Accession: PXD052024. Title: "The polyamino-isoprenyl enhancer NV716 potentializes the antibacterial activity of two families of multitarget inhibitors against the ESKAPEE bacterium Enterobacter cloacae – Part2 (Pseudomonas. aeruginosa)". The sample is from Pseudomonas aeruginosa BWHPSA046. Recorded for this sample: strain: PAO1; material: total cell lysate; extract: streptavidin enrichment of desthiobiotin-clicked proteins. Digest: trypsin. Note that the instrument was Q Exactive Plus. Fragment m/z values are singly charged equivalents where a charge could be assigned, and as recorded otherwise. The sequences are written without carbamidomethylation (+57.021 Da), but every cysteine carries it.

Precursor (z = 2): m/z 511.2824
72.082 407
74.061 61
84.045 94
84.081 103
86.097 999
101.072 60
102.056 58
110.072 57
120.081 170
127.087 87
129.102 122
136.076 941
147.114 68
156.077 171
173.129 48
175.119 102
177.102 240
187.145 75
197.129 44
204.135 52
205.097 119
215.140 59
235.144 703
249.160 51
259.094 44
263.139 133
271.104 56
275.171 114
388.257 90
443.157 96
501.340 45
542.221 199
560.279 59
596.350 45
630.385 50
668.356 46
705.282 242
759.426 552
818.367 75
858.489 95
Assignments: 147.114 [y1 +K]; 204.135 [y2 +G]; 275.171 [y3 +A]; 388.257 [y4 +L]; 501.340 [y5 +L]; 630.385 [y6 +E]; 759.426 [y7 +E]; 858.489 [y8 +V]; 263.139 [b2 +YV]; 129.102 [y1-H2O]; 235.144 [a2]; 259.094 [int EE]; 72.082 [imm. V]; 84.045 [imm. E-H2O]; 84.081 [imm. K-NH3]; 86.097 [imm. L/I]; 102.056 [imm. E]; 136.076 [imm. Y]
Potential peptides:
- YVEELLAGK, probability 0.99
Calculated monoisotopic mass: 1020.5492 Da | Mass error: +1.1 ppm | Explained intensity: 68% | Backbone bonds with an ion: 8 of 8 | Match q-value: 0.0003 | Protein's organism: Pseudomonas aeruginosa | Order taken from the database: none